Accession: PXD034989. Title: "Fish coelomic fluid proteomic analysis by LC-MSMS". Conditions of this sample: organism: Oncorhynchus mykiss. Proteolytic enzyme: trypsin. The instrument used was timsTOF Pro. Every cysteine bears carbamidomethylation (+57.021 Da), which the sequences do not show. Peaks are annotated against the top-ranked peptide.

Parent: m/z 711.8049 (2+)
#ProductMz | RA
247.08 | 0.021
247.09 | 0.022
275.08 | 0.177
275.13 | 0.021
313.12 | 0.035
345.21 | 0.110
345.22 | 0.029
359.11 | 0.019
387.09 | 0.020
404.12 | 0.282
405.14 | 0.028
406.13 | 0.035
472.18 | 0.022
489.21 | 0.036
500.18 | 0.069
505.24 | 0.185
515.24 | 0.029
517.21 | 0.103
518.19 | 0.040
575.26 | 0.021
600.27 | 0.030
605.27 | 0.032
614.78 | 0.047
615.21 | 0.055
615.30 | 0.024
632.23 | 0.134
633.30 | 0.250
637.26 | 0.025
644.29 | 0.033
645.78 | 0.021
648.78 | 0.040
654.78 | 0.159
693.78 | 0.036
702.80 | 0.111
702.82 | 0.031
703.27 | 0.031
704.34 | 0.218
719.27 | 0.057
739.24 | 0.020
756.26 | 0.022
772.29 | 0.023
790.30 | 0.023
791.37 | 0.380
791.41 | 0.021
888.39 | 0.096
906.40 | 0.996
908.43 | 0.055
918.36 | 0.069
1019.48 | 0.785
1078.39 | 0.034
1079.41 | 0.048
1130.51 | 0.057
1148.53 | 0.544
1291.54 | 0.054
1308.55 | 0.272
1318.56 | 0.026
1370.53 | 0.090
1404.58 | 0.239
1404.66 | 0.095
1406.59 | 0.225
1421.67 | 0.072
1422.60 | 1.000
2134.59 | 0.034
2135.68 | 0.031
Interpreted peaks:
345.21,y3 +PTK
505.24,y4 +C
633.30,y5 +Q
704.34,y6 +A
791.37,y7 +S
906.40,y8 +D
1019.48,y9 +I
1148.53,y10 +E
1308.55,y11 +C
654.78,y11++
275.08,b2 +NC
404.12,b3 +E
517.21,b4 +I
632.23,b5 +D
719.27,b6 +S
790.30,b7 +A
918.36,b8 +Q
1078.39,b9 +C
615.30,y5-H2O
888.39,y8-H2O
1130.51,y10-H2O
1291.54,y11-NH3
645.78,y11-H2O++
387.09,b3-NH3
500.18,b4-NH3
615.21,b5-NH3
772.29,b7-H2O
247.08,a2
489.21,a4
702.80,precursor-H2O++
1422.60,precursor
518.19,internal-CEID
Best hit: NCEIDSAQCPTK
Assignment confidence: high
Calculated monoisotopic mass: 1421.5915 Da; Precursor error: +2.6 ppm; Share of listed intensity explained: 81%; Bond coverage: 9 of 11; Residues whose order the peaks leave open: P10-K12